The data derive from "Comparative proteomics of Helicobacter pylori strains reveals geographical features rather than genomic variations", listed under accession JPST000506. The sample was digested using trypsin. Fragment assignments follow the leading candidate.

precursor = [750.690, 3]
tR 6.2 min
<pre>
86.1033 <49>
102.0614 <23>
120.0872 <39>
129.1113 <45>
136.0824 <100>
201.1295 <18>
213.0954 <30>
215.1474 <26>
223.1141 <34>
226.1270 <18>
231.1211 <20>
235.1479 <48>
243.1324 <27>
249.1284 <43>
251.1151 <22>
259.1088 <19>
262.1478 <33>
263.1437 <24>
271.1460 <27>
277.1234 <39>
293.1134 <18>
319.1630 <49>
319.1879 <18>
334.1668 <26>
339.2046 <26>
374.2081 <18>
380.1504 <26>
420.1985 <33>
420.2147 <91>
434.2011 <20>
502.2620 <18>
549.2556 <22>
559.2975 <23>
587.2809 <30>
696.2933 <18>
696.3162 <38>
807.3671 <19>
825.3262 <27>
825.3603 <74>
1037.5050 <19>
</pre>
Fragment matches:
319.1630: y3 +GDK
420.2147: y4 +T
549.2556: y5 +E
696.3162: y6 +F
825.3603: y7 +E
1037.5050: y9 +VL
263.1437: b2 +VY
807.3671: y7-H2O
587.2809: b6-NH3
235.1479: a2
380.1504: int SYE
Interpretation: VYGLNGVMSYEVLEFETGDK [very likely]
Formula: C101H152N22O34S
Monoisotopic mass: 2249.0562 Da
Matched intensity: 34%
Backbone bonds with an ion: 7 of 19
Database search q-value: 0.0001
From protein: ATP synthase subunit alpha (atpA, P55987)
Protein positions: 42-61
Measured neutral mass: 2249.048 Da